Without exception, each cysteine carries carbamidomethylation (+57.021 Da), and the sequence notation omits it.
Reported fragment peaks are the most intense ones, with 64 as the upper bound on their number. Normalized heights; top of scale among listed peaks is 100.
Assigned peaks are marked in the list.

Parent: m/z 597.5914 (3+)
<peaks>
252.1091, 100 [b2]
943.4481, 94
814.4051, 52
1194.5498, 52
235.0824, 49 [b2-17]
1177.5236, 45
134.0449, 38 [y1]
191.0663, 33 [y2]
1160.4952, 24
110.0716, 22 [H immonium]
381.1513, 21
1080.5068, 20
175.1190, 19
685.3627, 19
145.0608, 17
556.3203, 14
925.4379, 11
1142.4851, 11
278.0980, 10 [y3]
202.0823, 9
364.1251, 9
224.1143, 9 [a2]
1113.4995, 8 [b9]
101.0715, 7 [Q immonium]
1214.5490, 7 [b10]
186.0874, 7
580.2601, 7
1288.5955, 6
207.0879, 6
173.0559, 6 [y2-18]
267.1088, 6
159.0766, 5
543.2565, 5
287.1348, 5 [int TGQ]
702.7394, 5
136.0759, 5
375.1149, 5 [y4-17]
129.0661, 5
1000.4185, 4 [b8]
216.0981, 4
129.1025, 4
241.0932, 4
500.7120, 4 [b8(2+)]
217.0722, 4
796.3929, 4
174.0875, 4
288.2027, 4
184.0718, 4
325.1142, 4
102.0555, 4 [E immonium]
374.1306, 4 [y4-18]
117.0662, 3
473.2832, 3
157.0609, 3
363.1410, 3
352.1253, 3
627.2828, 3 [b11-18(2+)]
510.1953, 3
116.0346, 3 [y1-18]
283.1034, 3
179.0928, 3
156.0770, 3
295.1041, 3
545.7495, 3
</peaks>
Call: NHKEEM[Oxidation]SQLTGQNSGD
Probability correct: 80%
Next best: NHEKEM[Oxidation]SQLTGQNSGD, probability 10%
Precursor neutral mass: 1789.752 Da

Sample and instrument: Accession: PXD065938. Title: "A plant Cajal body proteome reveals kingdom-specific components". Species of origin: Nicotiana benthamiana. The peptides result from digestion with trypsin. Processing: isotope clusters collapsed and converted to charge 1; other peaks left as measured.